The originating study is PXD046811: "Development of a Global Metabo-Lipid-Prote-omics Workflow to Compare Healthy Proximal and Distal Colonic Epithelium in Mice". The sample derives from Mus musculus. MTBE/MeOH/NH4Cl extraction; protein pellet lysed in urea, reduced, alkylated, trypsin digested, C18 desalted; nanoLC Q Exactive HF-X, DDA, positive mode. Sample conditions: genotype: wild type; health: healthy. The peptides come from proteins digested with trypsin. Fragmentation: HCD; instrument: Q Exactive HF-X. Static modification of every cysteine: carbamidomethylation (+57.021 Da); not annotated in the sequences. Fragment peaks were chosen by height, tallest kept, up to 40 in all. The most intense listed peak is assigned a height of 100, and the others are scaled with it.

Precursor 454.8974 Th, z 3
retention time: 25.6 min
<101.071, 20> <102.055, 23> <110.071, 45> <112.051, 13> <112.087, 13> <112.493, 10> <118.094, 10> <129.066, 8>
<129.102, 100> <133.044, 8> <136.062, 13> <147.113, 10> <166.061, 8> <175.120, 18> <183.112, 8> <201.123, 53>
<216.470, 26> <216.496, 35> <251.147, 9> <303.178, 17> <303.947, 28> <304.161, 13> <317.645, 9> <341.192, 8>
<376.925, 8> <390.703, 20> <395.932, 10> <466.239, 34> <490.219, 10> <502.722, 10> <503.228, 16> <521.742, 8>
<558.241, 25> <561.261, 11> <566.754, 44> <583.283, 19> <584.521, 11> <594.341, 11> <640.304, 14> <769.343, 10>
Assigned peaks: 175.120 (y1) | 303.178 (y2) | 466.239 (y3) | 594.341 (y4) | 390.703 (y6^2+) | 583.283 (b5) | 640.304 (b6) | 769.343 (b7) | 521.742 (b9-18^2+) | 341.192 (a3) | 101.071 (Q immonium) | 102.055 (E immonium) | 112.087 (R-17 immonium)
Possible identities: {"RPDVDGEKYQR": "high, 99%"}
Chemical formula: C57H91N19O20
Precursor error: +1.2 ppm
From protein: Small ribosomal subunit protein bS1m (Mrps28, Q9CY16)
Order not shown by the fragments: R1-D5